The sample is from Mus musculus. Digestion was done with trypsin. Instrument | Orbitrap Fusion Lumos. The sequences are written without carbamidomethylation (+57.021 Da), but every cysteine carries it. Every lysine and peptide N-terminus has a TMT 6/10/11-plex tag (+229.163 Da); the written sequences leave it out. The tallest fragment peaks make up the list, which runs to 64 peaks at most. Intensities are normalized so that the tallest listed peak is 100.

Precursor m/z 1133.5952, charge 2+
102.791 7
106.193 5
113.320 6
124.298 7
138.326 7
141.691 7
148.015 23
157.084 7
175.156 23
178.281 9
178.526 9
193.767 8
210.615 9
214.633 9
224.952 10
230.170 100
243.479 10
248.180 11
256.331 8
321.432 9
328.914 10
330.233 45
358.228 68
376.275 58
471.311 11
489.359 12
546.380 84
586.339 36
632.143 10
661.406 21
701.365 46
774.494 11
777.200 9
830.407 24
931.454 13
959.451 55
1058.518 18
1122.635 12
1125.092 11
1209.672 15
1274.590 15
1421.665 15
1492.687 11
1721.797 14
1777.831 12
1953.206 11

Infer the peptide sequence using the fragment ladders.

The precursor ion (m/z 1133.5952, charge 2+) has a neutral mass of 2265.176 Da.

The y-ion series, read from the C-terminus, with a start of 19.018 (water plus a proton):
y1 376.275: +357.257 = K(+229.16)
y2 489.359: +113.084 = L/I
y3 546.380: +57.021 = G
y4 661.406: +115.026 = D
y5 774.494: +113.088 = L/I
Last y ion to MH+: 1491.69 = a gap, not read here

b ions: N-terminus first, starting mass one proton (1.007):
b1 358.228: +357.221 = Q with the terminal +229.16
b2 471.311: +113.083 = L/I
b3 586.339: +115.028 = D
b4 701.365: +115.026 = D
b5 830.407: +129.042 = E
b6 959.451: +129.044 = E
b7 1058.518: +99.067 = V
b9 1274.590: +216.072 = possibly D + T, or E + S (order not shown)
b10 1421.665: +147.075 = F
b11 1492.687: +71.022 = A
b(n) 1777.831: +285.144 = possibly E + R, or V + W (order not shown)
Interval from the last b ion to the full peptide (MH+ less H2O): 470.34 = possibly K(+229.16) + L/I (order not shown)

What the steps support is QLDDEEV[216.072 Da]FALDGLK; they leave the rest open. L = Leu or Ile.

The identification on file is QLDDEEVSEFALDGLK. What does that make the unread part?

SE weighs 216.075, for the gap of 216.072.
Peptide mass: 2265.178 Da (calculated).

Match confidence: secure
Matched peaks: y1 (376.275), y2 (489.359), y3 (546.380), y4 (661.406), y5 (774.494), b1 (358.228), b2 (471.311), b3 (586.339), b4 (701.365), b5 (830.407), b6 (959.451), b7 (1058.518), b9 (1274.590), b10 (1421.665), b11 (1492.687), b14 (1777.831), a1 (330.233), a6 (931.454), intact tag (230.170)